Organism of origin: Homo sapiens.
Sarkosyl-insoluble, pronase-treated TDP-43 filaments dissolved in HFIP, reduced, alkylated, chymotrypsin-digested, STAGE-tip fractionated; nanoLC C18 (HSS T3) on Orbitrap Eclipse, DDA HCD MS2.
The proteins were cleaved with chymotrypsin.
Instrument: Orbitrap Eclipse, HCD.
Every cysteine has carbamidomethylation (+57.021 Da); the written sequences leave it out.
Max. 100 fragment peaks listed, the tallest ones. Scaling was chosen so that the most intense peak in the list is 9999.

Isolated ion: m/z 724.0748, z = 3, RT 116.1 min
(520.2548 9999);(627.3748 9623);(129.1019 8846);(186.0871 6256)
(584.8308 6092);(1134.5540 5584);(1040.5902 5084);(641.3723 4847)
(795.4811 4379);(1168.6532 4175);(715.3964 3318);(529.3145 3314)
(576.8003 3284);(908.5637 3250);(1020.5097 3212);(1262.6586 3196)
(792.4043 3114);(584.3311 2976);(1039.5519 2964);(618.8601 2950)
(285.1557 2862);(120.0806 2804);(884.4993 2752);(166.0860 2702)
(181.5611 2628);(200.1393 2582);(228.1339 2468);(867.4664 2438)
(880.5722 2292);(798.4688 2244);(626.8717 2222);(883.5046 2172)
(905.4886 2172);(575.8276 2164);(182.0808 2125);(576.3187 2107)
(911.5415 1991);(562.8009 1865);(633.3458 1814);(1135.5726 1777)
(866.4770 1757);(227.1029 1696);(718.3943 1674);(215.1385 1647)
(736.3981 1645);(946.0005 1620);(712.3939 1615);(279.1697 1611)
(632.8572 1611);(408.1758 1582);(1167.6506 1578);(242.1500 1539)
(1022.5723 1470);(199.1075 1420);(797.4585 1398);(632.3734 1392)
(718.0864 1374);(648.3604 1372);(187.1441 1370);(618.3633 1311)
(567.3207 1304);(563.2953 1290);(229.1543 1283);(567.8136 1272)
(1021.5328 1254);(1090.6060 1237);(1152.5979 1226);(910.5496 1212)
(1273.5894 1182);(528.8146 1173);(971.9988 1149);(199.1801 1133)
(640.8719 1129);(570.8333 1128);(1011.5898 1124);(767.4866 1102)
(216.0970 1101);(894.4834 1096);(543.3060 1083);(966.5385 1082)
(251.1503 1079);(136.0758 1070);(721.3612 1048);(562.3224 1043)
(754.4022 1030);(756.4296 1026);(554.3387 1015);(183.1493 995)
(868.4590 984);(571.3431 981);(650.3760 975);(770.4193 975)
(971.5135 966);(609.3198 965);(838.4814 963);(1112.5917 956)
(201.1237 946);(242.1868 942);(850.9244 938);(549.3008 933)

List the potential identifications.
IRLINNAIKNDLASRNPTF
Conf.: almost certain, 99%

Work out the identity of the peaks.
y1 at 166.09, y6 at 721.36, y7 at 792.40, y8 at 905.49, y9 at 1020.51, y10 at 1134.55, y11 at 1262.66, y16^2+ at 894.48, b7 at 795.48, b8 at 908.56, b15-NH3^2+ at 838.48, a7 at 767.49, a8 at 880.57, precursor-NH3^3+ at 718.39, immonium F at 120.08
Another precursor seems to contribute: ANVIRKDLEQIF/2 at m/z 723.41, with b2 at 186.09, y2 at 279.17, b3 at 285.16, b5 at 554.34, b7 at 797.46, b8 at 910.55, b10 at 1167.65